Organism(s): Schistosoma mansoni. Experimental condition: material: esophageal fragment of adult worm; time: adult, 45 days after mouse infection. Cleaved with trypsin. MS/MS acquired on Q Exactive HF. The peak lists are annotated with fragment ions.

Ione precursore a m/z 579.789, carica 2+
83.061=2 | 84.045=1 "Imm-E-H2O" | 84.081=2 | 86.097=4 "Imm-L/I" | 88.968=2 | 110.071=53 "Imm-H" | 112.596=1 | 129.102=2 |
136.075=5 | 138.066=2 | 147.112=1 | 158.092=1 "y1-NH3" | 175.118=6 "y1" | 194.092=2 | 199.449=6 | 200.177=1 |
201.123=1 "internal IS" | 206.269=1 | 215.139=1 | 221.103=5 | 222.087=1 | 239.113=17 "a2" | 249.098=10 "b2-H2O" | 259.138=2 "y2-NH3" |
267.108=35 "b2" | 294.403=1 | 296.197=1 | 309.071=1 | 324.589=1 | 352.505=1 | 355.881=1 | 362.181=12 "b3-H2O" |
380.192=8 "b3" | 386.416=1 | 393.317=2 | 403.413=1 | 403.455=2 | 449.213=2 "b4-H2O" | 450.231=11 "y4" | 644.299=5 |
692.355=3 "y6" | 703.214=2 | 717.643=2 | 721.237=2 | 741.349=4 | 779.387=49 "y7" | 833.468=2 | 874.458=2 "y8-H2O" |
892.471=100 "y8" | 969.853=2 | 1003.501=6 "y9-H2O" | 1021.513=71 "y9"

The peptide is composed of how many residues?
A total of 10 residues.

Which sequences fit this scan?
  HEISIESSTR (very high, 99%)